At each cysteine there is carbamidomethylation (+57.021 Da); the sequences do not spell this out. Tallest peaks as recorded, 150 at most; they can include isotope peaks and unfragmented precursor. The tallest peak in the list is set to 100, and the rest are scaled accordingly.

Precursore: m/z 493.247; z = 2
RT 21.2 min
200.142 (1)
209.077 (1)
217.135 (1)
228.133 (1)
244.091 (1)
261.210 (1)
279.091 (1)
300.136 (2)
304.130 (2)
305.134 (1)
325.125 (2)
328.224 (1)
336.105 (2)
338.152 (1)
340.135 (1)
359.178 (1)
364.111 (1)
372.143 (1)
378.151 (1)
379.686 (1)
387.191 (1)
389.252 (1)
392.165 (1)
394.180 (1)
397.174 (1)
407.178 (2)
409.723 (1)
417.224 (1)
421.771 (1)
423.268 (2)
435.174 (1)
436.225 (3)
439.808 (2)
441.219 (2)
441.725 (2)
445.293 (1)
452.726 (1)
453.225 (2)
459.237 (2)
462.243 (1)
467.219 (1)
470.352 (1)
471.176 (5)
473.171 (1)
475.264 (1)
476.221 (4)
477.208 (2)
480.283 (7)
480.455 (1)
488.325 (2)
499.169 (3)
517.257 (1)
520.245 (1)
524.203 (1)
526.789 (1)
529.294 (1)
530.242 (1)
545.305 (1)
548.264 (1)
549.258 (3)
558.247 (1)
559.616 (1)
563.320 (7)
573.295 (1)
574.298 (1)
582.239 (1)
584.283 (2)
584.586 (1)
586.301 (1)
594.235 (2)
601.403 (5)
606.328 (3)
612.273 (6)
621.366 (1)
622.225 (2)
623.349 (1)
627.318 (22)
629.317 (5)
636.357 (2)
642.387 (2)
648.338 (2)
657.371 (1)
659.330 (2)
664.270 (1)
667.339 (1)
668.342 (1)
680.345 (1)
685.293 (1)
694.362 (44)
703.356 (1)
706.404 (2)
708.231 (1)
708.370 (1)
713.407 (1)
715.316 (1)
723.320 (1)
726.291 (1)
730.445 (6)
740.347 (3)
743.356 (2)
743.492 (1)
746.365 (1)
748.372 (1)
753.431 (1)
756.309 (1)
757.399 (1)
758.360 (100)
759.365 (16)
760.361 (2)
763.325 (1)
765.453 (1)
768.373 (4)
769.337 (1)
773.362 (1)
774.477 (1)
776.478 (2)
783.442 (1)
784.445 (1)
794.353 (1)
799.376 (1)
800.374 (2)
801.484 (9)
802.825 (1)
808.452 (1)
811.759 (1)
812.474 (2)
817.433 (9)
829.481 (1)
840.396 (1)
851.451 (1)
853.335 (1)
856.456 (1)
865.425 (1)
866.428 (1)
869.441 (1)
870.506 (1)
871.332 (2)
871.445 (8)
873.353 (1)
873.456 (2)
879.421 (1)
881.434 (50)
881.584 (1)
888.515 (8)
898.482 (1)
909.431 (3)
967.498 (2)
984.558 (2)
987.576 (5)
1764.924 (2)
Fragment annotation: y6 758.360 | y6-CH4SO 694.362 | y5 627.318 | y6 isotope 759.365 | y7 871.445 | y5-CH4SO 563.320 | y4 480.283 | MM[Oxidation]GY internal 499.169 | y7^2+ 436.225 | MM[Oxidation]G internal 336.105 | b3 359.178 | b6 726.291 | b2 228.133 | y6^2+ 379.686 | a2 200.142
Proposed peptide: NIMM[Oxidation]GYLK (prob. 0.99)
Intensity explained: 45% | Backbone bonds with an ion: 5 of 7

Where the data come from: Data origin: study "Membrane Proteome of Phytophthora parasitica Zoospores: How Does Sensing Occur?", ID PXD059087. The analysed material came from Phytophthora nicotianae. Conditions of this sample: material: zoospore flagella membrane fraction; time: zoospore stage; medium: V8 liquid medium, then 2% water agar for 7 days, zoospores released in water; extract: membrane-enriched (Mem-PER), SDS-PAGE gel band in-gel tryptic digest. The peptides come from proteins digested with trypsin. The instrument in this experiment was timsTOF Pro.